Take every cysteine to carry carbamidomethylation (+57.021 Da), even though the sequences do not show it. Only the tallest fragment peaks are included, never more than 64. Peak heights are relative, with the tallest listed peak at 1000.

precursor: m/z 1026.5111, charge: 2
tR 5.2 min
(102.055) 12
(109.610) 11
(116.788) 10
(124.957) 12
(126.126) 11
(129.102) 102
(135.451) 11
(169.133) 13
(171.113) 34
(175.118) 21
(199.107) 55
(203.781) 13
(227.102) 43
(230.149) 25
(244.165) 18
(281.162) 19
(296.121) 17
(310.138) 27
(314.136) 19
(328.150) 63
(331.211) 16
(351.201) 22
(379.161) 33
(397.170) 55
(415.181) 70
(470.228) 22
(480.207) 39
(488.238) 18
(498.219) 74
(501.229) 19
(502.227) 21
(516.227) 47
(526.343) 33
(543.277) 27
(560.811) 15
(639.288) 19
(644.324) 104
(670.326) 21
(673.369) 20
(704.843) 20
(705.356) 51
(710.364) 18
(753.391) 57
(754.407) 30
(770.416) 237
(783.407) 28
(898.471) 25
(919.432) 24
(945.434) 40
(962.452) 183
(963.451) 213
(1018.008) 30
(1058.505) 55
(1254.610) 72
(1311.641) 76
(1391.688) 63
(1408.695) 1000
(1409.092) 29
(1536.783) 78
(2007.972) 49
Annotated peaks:
ion	m/z
y1	175.118
y6	673.369
y7	770.416
y8	898.471
y9	1058.505
y11	1254.610
y12	1311.641
y13	1408.695
y13²⁺	704.843
y14	1536.783
b2	199.107
b3	328.150
b4	415.181
b5	516.227
b6	644.324
y7-NH3	753.391
y13-NH3	1391.688
b3-H2O	310.138
b4-H2O	397.170
b5-H2O	498.219
a2	171.113
precursor-NH3²⁺	1018.008
internal PE	227.102
internal TK	230.149
internal PES-H2O	296.121
internal PES	314.136
internal PGPV	351.201
internal PESTK	543.277
internal PGPVCQ	639.288
Imm-E	102.055
Top candidate: TPESTKPGPVCQPPVSQSR, very strong, 99%
Monoisotopic mass: 2051.0106 Da; Share of listed intensity explained: 69%; Bonds covered: 12 of 18; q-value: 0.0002; Observed mass: 2051.008 Da

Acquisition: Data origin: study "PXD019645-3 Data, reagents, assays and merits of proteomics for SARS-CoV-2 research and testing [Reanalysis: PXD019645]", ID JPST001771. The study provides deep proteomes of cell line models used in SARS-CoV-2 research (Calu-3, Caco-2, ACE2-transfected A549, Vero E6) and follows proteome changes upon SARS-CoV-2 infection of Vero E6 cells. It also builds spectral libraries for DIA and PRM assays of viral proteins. Sample conditions: material: cells. Protease: trypsin. Mass spectrometer used: Orbitrap Fusion Lumos.